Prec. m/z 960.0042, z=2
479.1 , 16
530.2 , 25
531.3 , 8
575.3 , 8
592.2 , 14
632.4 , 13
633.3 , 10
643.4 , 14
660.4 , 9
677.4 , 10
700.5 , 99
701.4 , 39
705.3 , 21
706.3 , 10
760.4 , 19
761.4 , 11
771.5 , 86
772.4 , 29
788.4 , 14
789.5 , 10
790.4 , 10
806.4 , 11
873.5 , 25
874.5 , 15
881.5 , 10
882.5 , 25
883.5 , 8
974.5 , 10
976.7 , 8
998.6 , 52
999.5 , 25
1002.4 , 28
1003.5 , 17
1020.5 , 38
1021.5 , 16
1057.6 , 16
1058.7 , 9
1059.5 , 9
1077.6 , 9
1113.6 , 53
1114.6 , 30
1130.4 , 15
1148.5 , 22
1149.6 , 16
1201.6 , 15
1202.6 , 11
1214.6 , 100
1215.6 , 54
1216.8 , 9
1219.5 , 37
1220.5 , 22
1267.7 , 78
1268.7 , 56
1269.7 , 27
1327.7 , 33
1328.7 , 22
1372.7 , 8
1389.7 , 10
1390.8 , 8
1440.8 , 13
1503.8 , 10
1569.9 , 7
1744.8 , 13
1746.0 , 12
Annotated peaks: 479.1 = b3 | 530.2 = y4 | 531.3 = y4 M+1 | 575.3 = b4-NH3 | 592.2 = b4 | 643.4 = y5 | 677.4 = a5 | 700.5 = y6 | 701.4 = y6 M+1 | 705.3 = b5 | 706.3 = b5 M+1 | 771.5 = y7 | 772.4 = y7 M+1 | 788.4 = b6-H2O | 806.4 = b6 | 881.5 = y9-H2O | 998.6 = y10 | 999.5 = y10 M+1 | 1002.4 = b8-H2O | 1003.5 = b8-H2O M+1 | 1020.5 = b8 | 1021.5 = b8 M+1 | 1077.6 = b9 | 1113.6 = y11 | 1114.6 = y11 M+1 | 1148.5 = b10 | 1149.6 = b10 M+1 | 1201.6 = b11-H2O | 1202.6 = b11-H2O M+1 | 1214.6 = y12 | 1215.6 = y12 M+1 | 1219.5 = b11 | 1220.5 = b11 M+1 | 1327.7 = y13 | 1328.7 = y13 M+1 | 1372.7 = b13-NH3 | 1389.7 = b13 | 1390.8 = b13 M+1 | 1440.8 = y14 | 1503.8 = b14 | 1569.9 = y15 | 1744.8 = b16 | 1746.0 = b16 M+1
Likeliest peptide: WYELLTDVGAAGLNQLR
ID confidence: high
Protein match: Tyrosine--tRNA ligase (tyrS, Q6MNQ2); Taxon: Bdellovibrio bacteriovorus; Observed mass: 1917.994 Da; Stretches of unproven order: W1-Y2, Q15-L16

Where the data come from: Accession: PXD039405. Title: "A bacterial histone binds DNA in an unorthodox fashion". The study tests whether the histone-fold protein Bd0055 is an abundant chromatin component in the predatory bacterium Bdellovibrio bacteriovorus. Label-free proteomics was done on whole cell extracts of attack-phase cells and on sucrose-gradient fractions (soluble top fraction versus nucleoid fraction) to measure protein abundance and nucleoid enrichment. This deposit holds whole cell extract runs and top-fraction runs, each in duplicate. Conditions of this sample: organism: Bdellovibrio bacteriovorus; material: cells; extract: sucrose gradient top fraction (soluble cytosolic proteins); method: LTQ Orbitrap Velos, CID, 120 min stepped gradient. The digestion used trypsin. Method used for fragmentation: CID. The fragment scans are low resolution (about ±0.5 m/z).